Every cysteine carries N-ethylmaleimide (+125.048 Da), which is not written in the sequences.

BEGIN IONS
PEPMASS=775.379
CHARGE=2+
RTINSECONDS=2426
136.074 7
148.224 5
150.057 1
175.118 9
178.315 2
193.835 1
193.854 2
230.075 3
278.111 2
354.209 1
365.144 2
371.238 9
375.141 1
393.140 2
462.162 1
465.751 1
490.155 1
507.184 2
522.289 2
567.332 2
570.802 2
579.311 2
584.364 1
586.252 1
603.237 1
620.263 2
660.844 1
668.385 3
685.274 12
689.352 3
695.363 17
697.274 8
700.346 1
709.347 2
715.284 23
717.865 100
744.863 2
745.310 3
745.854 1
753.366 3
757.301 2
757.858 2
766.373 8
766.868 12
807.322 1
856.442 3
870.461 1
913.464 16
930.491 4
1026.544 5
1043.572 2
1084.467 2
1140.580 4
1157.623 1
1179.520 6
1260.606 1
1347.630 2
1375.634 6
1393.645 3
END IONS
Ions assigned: {"y1": 175.118, "y3": 371.238, "y5": 584.364, "y9": 930.491, "y9(2+)": 465.751, "y10": 1043.572, "y10(2+)": 522.289, "y11": 1157.623, "y11(2+)": 579.311, "y12(2+)": 660.844, "y13(2+)": 689.352, "y14(2+)": 717.865, "b3": 230.075, "b4": 393.140, "b5": 507.184, "b6": 620.263, "b12": 1179.520, "b14": 1375.634, "y3-NH3": 354.209, "y5-NH3": 567.332, "y6-NH3": 668.385, "y8-NH3": 856.442, "y9-NH3": 913.464, "y10-NH3": 1026.544, "y11-NH3": 1140.580, "y11-NH3(2+)": 570.802, "y14-NH3(2+)": 709.347, "b5-NH3": 490.155, "b6-NH3": 603.237, "a4": 365.144, "prec-H2O(2+)": 766.373, "prec-NH3(2+)": 766.868, "internal YN": 278.111, "Y immonium": 136.074}
Match: DGGYNLGGMTGRPVR - 0.99
Chemical formula: C64H104N22O21S | Monoisotopic mass: 1548.7467 Da | Share of listed intensity explained: 70% | Bond coverage: 9 of 14 | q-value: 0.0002 | Precursor neutral mass: 1548.743 Da

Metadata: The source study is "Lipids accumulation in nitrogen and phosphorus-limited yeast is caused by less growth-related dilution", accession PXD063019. The study's record names Yarrowia lipolytica and Rhodotorula toruloides. Recorded for this sample: strain: IFO0880; material: cells; method: label-free data-dependent acquisition, Orbitrap Fusion Lumos. The proteins were cleaved with trypsin. Tandem mass spectra were obtained by HCD.